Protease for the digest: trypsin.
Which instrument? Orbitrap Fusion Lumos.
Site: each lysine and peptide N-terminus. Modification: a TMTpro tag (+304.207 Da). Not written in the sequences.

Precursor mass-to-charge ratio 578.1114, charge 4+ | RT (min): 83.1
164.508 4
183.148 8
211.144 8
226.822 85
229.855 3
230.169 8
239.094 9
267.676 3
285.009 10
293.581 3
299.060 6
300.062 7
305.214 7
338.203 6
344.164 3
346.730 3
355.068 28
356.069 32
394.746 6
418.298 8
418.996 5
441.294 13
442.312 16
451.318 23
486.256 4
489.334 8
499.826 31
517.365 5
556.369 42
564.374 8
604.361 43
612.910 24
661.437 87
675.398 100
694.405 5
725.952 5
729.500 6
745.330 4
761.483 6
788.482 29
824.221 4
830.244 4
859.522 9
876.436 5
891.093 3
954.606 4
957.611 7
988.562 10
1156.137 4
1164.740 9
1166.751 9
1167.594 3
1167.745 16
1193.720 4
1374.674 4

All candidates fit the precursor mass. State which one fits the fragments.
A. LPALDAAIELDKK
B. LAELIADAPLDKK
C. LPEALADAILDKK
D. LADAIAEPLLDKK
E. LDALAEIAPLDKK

D, namely LADAIAEPLLDKK.

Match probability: 0.99
Peaks accounted for: 451.318 [y1], 442.312 [y2²⁺], 499.826 [y3²⁺], 556.369 [y4²⁺], 612.910 [y5²⁺], 661.437 [y6²⁺], 441.294 [y6³⁺], 725.952 [y7²⁺], 761.483 [y8²⁺], 418.298 [b1], 489.334 [b2], 604.361 [b3], 675.398 [b4], 788.482 [b5], 859.522 [b6], 988.562 [b7], 183.148 [int. PL-CO], 211.144 [int. PL], 305.214 [intact tag]